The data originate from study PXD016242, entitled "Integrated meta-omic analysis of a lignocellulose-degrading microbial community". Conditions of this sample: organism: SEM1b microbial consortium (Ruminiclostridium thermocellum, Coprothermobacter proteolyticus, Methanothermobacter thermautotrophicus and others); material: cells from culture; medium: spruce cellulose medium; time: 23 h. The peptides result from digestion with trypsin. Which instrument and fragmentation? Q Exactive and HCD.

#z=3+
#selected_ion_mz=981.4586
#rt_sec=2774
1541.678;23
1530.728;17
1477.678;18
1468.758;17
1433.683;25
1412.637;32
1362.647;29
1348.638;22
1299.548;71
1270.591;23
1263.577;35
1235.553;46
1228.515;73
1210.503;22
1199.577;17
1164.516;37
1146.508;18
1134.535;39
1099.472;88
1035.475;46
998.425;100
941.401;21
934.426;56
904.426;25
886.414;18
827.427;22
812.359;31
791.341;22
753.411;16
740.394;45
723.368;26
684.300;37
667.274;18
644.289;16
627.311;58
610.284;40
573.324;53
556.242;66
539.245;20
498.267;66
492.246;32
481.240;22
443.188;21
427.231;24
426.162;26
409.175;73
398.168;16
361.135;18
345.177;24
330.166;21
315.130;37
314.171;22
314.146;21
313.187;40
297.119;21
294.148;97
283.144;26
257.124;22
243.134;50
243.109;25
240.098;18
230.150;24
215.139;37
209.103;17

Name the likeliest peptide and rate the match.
{"ALQNAELSSGESTLELAETGEQQFDM[Oxidation]K": 0.99}

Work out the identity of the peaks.
y2: 294.148
y3: 409.175
y4: 556.242
y5: 684.300
y6: 812.359
y7: 941.401
y8: 998.425
y9: 1099.472
y10: 1228.515
y11: 1299.548
y12: 1412.637
y13: 1541.678
b3: 313.187
b4: 427.231
b5: 498.267
b6: 627.311
b7: 740.394
b8: 827.427
b15: 1530.728
y2-CH4SO: 230.150
y3-CH4SO: 345.177
y4-CH4SO: 492.246
y5-NH3: 667.274
y6-NH3++: 398.168
y8-CH4SO: 934.426
y9-CH4SO: 1035.475
y10-CH4SO: 1164.516
y10-H2O: 1210.503
y11-CH4SO: 1235.553
y12-CH4SO: 1348.638
y13-CH4SO: 1477.678
b5-NH3: 481.240
b6-NH3: 610.284
b7-NH3: 723.368
b13-H2O: 1270.591
internal-TL: 215.139
internal-QN: 243.109
internal-EL: 243.134
internal-QQ: 257.124
internal-NAE-H2O: 297.119
internal-QNA: 314.146
internal-AEL: 314.171
internal-NAE: 315.130
internal-ELS: 330.166
internal-SSGE: 361.135
internal-QNAE: 443.188

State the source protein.
TldD/PmbA family protein, putative (COPRO5265_0060, B5Y6N5, Coprothermobacter proteolyticus), residues 82 to 108.

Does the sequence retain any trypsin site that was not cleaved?
It has none.

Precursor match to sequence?
Since the calculated m/z is 981.4572, the error works out to +1.4 ppm.

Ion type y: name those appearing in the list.
y2, y3, y4, y5, y6, y7, y8, y9, y10, y11, y12 and y13.